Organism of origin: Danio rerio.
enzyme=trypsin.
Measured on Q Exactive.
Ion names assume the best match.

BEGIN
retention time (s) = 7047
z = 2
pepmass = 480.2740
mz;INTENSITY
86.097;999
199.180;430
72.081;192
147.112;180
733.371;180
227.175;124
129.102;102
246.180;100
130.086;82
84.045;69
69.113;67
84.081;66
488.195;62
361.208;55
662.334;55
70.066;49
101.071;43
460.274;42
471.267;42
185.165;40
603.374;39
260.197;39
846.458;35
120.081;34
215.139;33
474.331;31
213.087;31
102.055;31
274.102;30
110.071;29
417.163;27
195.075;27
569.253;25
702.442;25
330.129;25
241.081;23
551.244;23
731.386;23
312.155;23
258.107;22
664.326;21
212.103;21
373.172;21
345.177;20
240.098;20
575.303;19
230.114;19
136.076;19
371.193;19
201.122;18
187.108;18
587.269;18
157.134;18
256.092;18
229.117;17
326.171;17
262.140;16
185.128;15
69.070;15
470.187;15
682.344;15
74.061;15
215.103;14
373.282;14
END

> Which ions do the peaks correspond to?
y1 +K (147.112), y2 +V (246.180), y3 +D (361.208), y4 +V (460.274), y5 +D (575.303), y6 +S (662.334), y7 +A (733.371), y8 +L (846.458), b2 +LL (227.175), y1-H2O (129.102), y1-NH3 (130.086), a2 (199.180), parent-H2O^2+ (471.267), internal-LA-CO (157.134), internal-LA (185.128), internal-DV-CO (187.108), internal-DV (215.103), internal-ASD-H2O (256.092), internal-ASD (274.102), internal-DVD (330.129), internal-ASDV (373.172), internal-SDVD (417.163), immonium V (72.081), immonium K-NH3 (84.081), immonium L/I (86.097)

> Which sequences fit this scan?
LLASDVDVK - confident, 99%